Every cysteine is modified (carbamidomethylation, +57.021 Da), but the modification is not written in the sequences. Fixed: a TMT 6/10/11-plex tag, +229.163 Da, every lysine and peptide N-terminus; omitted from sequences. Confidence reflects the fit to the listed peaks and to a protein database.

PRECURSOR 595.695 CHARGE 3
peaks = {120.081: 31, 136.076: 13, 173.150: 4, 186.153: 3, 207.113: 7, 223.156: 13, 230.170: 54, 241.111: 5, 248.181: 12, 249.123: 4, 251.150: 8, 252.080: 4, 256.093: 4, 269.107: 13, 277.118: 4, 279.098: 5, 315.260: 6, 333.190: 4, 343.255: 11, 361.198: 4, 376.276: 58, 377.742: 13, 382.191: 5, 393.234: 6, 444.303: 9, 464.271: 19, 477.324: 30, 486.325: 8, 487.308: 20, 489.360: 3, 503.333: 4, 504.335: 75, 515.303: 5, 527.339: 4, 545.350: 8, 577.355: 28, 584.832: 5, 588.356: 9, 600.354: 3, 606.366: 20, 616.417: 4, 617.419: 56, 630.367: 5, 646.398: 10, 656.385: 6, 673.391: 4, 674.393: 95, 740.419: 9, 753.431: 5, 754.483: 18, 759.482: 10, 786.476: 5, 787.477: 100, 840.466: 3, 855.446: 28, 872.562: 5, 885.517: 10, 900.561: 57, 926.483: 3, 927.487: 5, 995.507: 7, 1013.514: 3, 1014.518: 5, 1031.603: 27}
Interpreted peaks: 376.276 is y1, 504.335 is y2, 617.419 is y3, 754.483 is y4, 377.742 is y4++, 885.517 is y5, 343.255 is b1, 444.303 is b2, 545.350 is b3, 674.393 is b4, 787.477 is b5, 900.561 is b6, 1031.603 is b7, 584.832 is b8++, 486.325 is y2-H2O, 487.308 is y2-NH3, 527.339 is b3-H2O, 656.385 is b4-H2O, 315.260 is a1, 646.398 is a4, 759.482 is a5, 872.562 is a6, 223.156 is int(HI-CO), 241.111 is int(MH-CO), 251.150 is int(HI), 269.107 is int(MH), 382.191 is int(IMH), 230.170 is cleaved tag
Putative IDs: {"LTTELIMHIQK": 0.99}
Modifications: only the fixed ones
Molecular formula: C75[13C]8H143N17[15N]2O21S
Calculated monoisotopic mass: 1784.0636 Da
Bonds covered: 10 of 10
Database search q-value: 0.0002
Organism: Homo sapiens
Residues the ladder does not order: none

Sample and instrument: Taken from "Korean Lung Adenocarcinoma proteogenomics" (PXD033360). Source organism: Homo sapiens. Conditions of this sample: material: lung tissue; clinical group: never-smoker lung adenocarcinoma without EGFR or ALK alteration; extract: tryptic peptides, high-pH reversed-phase fraction, global proteome; fraction: 21. enzyme=trypsin. Which instrument and fragmentation? Q Exactive and HCD.